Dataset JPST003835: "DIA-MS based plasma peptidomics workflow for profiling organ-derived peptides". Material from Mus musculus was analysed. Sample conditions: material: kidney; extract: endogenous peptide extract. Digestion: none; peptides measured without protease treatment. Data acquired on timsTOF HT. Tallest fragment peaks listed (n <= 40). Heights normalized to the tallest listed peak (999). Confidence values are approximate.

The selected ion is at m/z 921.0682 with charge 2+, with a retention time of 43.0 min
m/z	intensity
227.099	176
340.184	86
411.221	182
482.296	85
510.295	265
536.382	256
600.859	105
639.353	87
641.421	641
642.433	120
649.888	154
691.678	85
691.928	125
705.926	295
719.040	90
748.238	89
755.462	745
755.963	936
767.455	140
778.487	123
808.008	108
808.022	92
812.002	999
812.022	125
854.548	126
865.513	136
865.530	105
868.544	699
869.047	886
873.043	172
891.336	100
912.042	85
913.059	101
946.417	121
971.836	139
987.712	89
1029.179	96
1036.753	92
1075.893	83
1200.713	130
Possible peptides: {"PELAVQKVVVHPLVLLS": "firm"}
Modified residues: none | Elemental formula: C87H149N21O22 | Theoretical neutral mass: 1840.1186 Da | Precursor mass error: +1.8 ppm | Bonds covered: 11 of 16 | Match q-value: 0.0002 | Protein: 26S proteasome non-ATPase regulatory subunit 7 (Psmd7, P26516) | Location: 2-18 | Species: Mus musculus
Marked peaks:
641.421 y6
778.487 y7
808.022 y15 2+
227.099 b2
340.184 b3
411.221 b4
510.295 b5
865.513 b8
1200.713 b11
600.859 b11 2+
705.926 b13 2+
755.462 b14 2+
812.002 b15 2+
868.544 b16 2+
482.296 a5
536.382 int. PLVLL
755.963 b14 2+ M+1
869.047 b16 2+ M+1